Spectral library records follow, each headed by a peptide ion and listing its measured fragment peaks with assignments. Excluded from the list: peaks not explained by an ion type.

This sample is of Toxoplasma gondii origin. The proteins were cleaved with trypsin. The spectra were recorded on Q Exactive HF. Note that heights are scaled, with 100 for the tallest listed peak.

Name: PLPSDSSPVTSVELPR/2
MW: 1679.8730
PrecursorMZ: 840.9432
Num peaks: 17
183.149 27 a2
185.093 9 int(PS)
211.144 18 b2
272.171 15 y2
300.119 26 int(PSD)
385.256 12 y3
387.152 11 int(PSDS)
700.403 11 y6
726.878 14 y14-H2O^2
735.870 52 y14^2
801.442 23 y7
997.568 100 y9
1084.592 22 y10
1171.629 26 y11
1286.655 21 y12
1373.668 26 y13
1470.740 44 y14
ID confidence: confident, 99%